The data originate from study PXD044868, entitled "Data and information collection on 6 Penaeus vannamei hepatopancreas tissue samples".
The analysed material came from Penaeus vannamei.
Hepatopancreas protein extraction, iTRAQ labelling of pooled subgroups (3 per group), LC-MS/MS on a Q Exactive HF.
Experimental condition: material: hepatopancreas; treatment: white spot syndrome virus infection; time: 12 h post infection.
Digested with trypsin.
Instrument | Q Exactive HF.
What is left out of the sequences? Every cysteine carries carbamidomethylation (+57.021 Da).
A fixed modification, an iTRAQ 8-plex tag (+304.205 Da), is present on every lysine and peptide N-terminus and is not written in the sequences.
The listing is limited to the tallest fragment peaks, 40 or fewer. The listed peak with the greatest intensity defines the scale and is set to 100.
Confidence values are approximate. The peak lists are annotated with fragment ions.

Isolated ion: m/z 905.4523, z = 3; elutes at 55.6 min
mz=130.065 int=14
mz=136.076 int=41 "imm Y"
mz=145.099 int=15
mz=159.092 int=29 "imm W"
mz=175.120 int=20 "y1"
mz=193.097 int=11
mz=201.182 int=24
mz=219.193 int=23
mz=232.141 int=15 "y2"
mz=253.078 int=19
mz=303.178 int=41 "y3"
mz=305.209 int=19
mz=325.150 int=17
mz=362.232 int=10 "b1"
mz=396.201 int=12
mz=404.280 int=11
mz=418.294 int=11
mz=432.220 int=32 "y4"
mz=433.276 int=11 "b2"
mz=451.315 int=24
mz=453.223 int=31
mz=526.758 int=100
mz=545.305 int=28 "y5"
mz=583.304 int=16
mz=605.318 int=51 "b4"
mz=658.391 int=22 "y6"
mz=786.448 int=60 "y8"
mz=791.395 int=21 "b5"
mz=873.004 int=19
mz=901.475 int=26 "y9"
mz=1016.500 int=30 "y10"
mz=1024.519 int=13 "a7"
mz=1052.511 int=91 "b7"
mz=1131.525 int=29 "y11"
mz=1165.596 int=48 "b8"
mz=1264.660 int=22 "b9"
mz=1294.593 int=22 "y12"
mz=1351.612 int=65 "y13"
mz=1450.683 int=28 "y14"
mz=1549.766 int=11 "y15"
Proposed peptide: GAGDWNFLVVGYDDDGALLEAGR 0.99
Calculated mass: 2713.3291 Da | Mass error: +2.2 ppm | Share of listed intensity explained: 68% | Cleavages seen: 19 of 22 | Measured neutral mass: 2713.335 Da | Residues whose order the peaks leave open: G3-D4, N6-F7, G16-A17